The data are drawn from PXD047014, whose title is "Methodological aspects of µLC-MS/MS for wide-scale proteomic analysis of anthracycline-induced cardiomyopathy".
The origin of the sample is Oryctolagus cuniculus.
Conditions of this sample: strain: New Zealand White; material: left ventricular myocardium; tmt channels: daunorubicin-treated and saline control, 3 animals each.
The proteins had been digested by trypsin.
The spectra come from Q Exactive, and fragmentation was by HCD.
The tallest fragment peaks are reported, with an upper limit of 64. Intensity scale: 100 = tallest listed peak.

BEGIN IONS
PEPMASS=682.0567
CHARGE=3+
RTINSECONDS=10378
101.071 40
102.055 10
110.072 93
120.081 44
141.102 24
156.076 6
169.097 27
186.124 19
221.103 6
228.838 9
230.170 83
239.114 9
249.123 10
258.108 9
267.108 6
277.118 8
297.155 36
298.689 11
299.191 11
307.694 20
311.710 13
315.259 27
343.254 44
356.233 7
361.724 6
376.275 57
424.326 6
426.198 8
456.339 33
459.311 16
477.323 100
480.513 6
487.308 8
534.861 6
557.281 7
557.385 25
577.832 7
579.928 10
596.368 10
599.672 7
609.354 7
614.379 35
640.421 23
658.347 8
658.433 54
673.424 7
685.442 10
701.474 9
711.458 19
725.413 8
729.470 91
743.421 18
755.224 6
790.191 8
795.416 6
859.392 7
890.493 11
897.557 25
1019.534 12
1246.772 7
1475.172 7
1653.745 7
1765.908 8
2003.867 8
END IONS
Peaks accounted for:
y2	477.323
H immonium	110.072
b5	729.470
whole tag	230.170
y1	376.275
b4	658.433
F immonium	120.081
b1	343.254
Q immonium	101.071
internal PAQ	297.155
y3	614.379
b2	456.339
a1	315.259
internal AP	169.097
b7	897.557
b3	557.385
internal AP-CO	141.102
b4-H2O	640.421
y3++	307.694
b5-H2O	711.458
y4	743.421
y2-H2O	459.311
y6	1019.534
y5	890.493
y3-H2O++	298.689
E immonium	102.055
internal EF-CO	249.123
y3-H2O	596.368
a5	701.474
internal QE	258.108
internal HT	239.114
internal EF	277.118
internal PAQE	426.198
y4-H2O	725.413
y9++	658.347
internal HT-H2O	221.103
internal EH	267.108
Assignment: (tmt)-ILTTAPAQEFEHTK(tmt)
Estimated probability: 99%
Formula: C87[13C]8H152N20[15N]2O27
Theoretical neutral mass: 2043.1406 Da
Intensity explained: 83%
Protein: UTP--glucose-1-phosphate uridylyltransferase (UGP2, G1TI71)
Precursor neutral mass: 2043.148 Da
Order not shown by the fragments: P6-A7